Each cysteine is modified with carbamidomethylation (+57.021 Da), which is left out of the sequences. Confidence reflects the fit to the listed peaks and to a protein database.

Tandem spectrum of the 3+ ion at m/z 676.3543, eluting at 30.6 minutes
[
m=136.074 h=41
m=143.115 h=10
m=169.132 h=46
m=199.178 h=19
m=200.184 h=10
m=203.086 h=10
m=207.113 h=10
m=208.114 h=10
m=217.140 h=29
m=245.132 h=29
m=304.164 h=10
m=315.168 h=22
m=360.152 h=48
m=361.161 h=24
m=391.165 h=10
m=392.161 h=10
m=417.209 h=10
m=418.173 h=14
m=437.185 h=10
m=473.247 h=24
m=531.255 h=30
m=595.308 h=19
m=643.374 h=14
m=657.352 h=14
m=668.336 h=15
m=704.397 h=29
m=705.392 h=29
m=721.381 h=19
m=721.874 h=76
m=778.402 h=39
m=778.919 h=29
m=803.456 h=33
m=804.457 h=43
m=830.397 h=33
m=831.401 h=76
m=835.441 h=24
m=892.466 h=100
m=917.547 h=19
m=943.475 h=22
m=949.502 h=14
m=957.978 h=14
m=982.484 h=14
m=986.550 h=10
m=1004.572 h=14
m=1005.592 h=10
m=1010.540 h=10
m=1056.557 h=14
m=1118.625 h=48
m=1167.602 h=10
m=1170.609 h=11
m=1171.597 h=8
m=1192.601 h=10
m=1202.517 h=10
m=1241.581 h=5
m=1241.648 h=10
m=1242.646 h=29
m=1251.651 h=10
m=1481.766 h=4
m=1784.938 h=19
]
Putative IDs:
1. LMDLIEAANILPKGDEER - near certain, 99%
Modifications: none | Calculated monoisotopic mass: 2026.0405 Da | Precursor error: +0.3 ppm | Intensity explained: 19% | Bonds covered: 10 of 17 | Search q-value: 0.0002 | Observed mass: 2026.041 Da
Explained peaks: a2+ 217.14; b2+ 245.13; y2+ 304.16; b3+ 360.15; b4+ 473.25; y13++ 721.38; y7+ 830.40; y8+ 943.48; y9+ 1056.56; y10+ 1170.61; y11+ 1241.65

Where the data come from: Schwanniomyces etchellsii was grown in freshwater-based (YPD) or seawater-based (SW-YPD) medium and sampled at different growth stages. Proteomes were compared to find molecular features behind its halotolerance. Sample conditions: organism: Schwanniomyces etchellsii; strain: CECT 11406; material: yeast cells. Proteolytic enzyme: trypsin. The peptides were measured on TripleTOF 6600+.